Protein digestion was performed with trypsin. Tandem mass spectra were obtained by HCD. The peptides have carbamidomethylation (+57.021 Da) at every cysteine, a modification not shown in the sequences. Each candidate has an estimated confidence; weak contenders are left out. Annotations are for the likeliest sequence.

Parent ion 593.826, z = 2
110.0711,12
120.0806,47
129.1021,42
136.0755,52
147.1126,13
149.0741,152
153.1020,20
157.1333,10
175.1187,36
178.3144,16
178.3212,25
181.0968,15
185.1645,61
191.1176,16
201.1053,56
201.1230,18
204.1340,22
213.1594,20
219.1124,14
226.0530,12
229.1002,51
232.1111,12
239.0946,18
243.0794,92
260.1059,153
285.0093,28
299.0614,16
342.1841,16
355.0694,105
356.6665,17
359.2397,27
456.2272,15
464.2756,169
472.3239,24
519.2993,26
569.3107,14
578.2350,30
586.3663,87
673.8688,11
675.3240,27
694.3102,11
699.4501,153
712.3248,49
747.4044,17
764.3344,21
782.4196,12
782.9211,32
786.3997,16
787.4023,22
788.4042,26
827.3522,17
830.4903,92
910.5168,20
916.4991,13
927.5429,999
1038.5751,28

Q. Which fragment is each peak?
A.
- 175.1187: y1
- 201.1053: internal PM-28
- 229.1002: internal PM
- 232.1111: a2
- 243.0794: b2-17
- 260.1059: b2
- 342.1841: internal PML
- 359.2397: y3
- 456.2272: internal PMLN
- 464.2756: y8(2+)
- 472.3239: y4
- 569.3107: internal PMLNI
- 586.3663: y5
- 699.4501: y6
- 830.4903: y7
- 910.5168: y8-17
- 927.5429: y8
- 1038.5751: y9-17

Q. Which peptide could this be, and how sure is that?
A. MQPMLNIALR (prob. 99%)

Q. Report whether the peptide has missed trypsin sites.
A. No missed cleavages.

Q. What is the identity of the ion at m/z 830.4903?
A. Ion: y7. m/z: 830.4903. Corresponds to the last 7 residues (MLNIALR), charge 1+.